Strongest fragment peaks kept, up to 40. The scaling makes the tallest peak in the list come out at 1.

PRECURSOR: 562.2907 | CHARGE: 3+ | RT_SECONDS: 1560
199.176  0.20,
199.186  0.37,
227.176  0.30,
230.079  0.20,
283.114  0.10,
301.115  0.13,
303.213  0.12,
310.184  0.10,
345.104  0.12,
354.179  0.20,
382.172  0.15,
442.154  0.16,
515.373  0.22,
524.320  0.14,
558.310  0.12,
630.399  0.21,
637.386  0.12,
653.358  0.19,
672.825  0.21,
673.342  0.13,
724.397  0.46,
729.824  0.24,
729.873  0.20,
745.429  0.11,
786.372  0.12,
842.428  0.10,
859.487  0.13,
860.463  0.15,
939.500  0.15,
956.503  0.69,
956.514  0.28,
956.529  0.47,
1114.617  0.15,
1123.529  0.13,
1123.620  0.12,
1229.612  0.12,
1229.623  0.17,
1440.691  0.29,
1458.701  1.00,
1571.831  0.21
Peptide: LLNDDGTPNDDVIRK
How sure: very high
Mods: none; Calculated monoisotopic mass: 1683.8428 Da; Backbone bonds with an ion: 11 of 14; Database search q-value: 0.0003; From protein: EF-hand domain-containing protein (LOC103649588, A0A804MXZ4); Species: Zea mays; Precursor neutral mass: 1683.850 Da; Residues the ladder does not order: G6-T7, V12-I13, R14-K15
What each peak is: 303.213 is y2; 515.373 is y4; 630.399 is y5; 745.429 is y6; 859.487 is y7; 956.514 is y8; 1114.617 is y10; 1229.612 is y11; 672.825 is y12^2; 1458.701 is y13; 729.824 is y13^2; 786.372 is y14^2; 227.176 is b2; 842.428 is y7-NH3; 939.500 is y8-NH3; 1440.691 is y13-H2O; 199.176 is a2; 230.079 is int ND; 345.104 is int NDD; 442.154 is int PNDD

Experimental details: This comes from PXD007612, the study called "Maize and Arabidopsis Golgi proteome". Organisms in this study: Arabidopsis thaliana and Zea mays. Sucrose-gradient flotation centrifugation of membranes, optional free-flow electrophoresis fractionation, acetone precipitation, overnight trypsin digestion; nanoLC on C18 ChromXP trap and analytical columns (120 min) coupled to a TripleTOF 5600 plus. Protease used: trypsin. Instrument | TripleTOF 5600.